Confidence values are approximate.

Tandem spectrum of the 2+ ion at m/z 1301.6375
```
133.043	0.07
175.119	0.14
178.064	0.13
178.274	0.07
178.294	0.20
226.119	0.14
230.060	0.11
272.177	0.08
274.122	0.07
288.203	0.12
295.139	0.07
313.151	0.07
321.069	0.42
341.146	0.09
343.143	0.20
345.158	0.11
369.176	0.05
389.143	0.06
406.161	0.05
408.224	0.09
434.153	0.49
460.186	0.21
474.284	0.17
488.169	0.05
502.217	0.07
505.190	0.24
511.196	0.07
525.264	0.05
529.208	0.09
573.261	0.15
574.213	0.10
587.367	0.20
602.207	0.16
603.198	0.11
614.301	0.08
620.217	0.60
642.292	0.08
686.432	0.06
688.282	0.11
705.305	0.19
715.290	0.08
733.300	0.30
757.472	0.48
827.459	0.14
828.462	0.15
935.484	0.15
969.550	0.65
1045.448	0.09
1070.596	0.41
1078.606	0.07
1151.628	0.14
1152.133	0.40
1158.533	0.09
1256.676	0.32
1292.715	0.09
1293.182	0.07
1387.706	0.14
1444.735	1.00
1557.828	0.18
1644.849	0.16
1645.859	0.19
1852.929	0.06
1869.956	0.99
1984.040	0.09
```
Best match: C[Carbamidomethyl]C[Carbamidomethyl]LADLPQSIGMWTPDAVLWLR 99%
PTMs: carbamidomethylation on C1 and carbamidomethylation on C2
Monoisotopic mass: 2601.2542 Da
Share of listed intensity explained: 74%
Backbone bonds with an ion: 18 of 21
Protein match: Tudor domain-containing protein 7 (Tdrd7, Q8K1H1)
Taxon: Mus musculus
Observed mass: 2601.260 Da
Order not fixed by the main ion series: P7-Q8, P15-D16
Peak identities: 1444.735: y_12 | 1869.956: y_16 | 969.550: y_8 | 620.217: b_5 | 434.153: b_3 | 757.472: y_6 | 321.069: b_2 | 1070.596: y_9 | 1256.676: y_10 | 733.300: b_6 | 505.190: b_4 | 460.186: internal C[Carbamidomethyl]LAD | 587.367: y_4 | 1645.859: y_14+i | 705.305: a_6 | 1557.828: y_13 | 474.284: y_3 | 1644.849: y_14 | 602.207: b_5-H2O | 935.484: y_16(2+) | 226.119: internal PQ | 1387.706: y_11 | 175.119: y_1 | 288.203: y_2 | 345.158: internal C[Carbamidomethyl]LA | 1045.448: b_9 | 1158.533: b_10 | 614.301: internal PQSIGM | 715.290: b_6-H2O | 313.151: internal PQS | 295.139: internal PQS-H2O | 274.122: internal C[Carbamidomethyl]L | 133.043: a_1 | 686.432: y_5 | 1852.929: y_16-NH3 | 406.161: a_3

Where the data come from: Organism(s): Mus musculus. Sample conditions: material: chromatoid body from testis; genotype: control (Smg6 floxed, Ngn3-Cre negative); extract: DDX4 immunoprecipitation (chromatoid body isolation). Digestion protease: trypsin. Note that the data were acquired on LTQ Orbitrap Elite with HCD fragmentation.